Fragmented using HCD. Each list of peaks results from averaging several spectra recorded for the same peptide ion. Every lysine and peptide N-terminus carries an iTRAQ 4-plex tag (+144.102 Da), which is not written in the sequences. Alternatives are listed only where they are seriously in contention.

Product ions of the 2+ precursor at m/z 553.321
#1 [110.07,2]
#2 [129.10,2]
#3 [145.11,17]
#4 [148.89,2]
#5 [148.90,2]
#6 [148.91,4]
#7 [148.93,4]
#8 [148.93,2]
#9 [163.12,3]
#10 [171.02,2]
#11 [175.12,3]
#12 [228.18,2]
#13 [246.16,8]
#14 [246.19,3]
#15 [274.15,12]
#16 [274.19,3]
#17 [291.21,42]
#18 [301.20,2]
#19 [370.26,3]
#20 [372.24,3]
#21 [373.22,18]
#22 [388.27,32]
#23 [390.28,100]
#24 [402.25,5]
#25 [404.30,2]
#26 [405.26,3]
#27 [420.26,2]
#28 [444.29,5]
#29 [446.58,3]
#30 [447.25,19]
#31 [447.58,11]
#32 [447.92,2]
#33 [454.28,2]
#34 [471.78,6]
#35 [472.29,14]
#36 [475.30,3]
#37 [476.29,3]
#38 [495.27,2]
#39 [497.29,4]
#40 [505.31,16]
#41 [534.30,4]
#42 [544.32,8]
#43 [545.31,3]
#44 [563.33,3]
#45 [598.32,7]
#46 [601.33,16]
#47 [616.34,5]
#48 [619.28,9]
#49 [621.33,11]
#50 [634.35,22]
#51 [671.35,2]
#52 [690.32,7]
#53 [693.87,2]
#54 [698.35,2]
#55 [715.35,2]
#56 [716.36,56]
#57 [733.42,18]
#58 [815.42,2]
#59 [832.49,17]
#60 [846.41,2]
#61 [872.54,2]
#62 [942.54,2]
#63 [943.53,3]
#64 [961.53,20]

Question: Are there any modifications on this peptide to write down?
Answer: No, there is none to report.

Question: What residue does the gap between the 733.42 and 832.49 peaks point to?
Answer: The peaks are 99.07 apart, matching valine (V) with residue mass 99.07.

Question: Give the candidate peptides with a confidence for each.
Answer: EVVEDVK
Estimated confidence: 99%

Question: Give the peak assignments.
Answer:
y1 291.21
y2 390.28
y3 505.31
y4 634.35
y5 733.42
y6 832.49
b1 274.15
b2 373.22
b3 472.29
b4 601.33
b5 716.36
b6 815.42
y1-NH3 274.19
y4-H2O 616.34
b3-H2O 454.28
b5-H2O 698.35
a1 246.16
a3 444.29
parent-H2O²⁺ 544.32
cleaved tag 145.11

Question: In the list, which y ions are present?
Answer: y1, y2, y3, y4, y5 and y6.

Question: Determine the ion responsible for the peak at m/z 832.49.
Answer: The peak at m/z 832.49 is y6: the last 6 residues (VVEDVK), charge 1+.

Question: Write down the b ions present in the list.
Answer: b1, b2, b3, b4, b5 and b6.